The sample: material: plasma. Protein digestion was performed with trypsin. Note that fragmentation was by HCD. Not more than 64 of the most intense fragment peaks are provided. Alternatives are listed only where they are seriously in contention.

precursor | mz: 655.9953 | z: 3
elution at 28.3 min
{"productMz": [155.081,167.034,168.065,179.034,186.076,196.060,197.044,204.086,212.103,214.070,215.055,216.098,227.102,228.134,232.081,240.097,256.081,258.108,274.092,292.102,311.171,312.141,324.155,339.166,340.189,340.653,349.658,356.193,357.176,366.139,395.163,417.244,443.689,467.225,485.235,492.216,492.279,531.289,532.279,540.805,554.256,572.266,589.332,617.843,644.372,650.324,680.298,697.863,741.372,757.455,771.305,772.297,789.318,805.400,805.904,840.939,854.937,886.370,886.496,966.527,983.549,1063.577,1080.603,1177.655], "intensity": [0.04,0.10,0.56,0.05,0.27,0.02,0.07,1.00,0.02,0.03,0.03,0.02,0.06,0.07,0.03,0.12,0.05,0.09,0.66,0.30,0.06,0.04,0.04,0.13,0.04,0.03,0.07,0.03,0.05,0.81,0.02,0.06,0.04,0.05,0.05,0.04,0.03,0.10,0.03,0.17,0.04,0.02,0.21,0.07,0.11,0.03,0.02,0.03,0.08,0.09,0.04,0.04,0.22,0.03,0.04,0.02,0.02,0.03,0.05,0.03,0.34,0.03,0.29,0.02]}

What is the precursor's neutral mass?
1964.964 Da, calculated as (m/z − 1.00728) × 3.

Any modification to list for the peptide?
Yes, list carbamidomethylation on C6.

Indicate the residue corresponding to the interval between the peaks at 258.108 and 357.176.
The peaks are 99.068 apart, matching valine (V) with residue mass 99.068.

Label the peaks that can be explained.
y4 (417.244); y5 (531.289); y6 (644.372); y7 (757.455); y8 (886.496); y9 (983.549); y9++ (492.279); y10 (1080.603); y10++ (540.805); y11 (1177.655); y11++ (589.332); y12++ (617.843); y13++ (697.863); y14++ (741.372); y15++ (805.400); y16++ (854.937); b2 (258.108); b3 (357.176); b4 (485.235); b5 (572.266); b7 (789.318); b8 (886.370); y9-NH3 (966.527); y10-NH3 (1063.577); b2-H2O (240.097); b3-H2O (339.166); b4-H2O (467.225); b5-H2O (554.256); b7-H2O (771.305); b7-NH3 (772.297); precursor-NH3+++ (650.324); int. PPE (324.155); int. PEL (340.189); int. QVQ (356.193); y15++ isotope (805.904)

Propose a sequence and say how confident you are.
EQVQSC(+57.02)GPPPELLNGNVK, 0.99

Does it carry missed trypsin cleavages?
No, none.

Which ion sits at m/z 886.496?
Peak m/z 886.496 -> y8: the last 8 residues (ELLNGNVK), charge 1+.

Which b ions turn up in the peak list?
b2, b3, b4, b5, b7 and b8.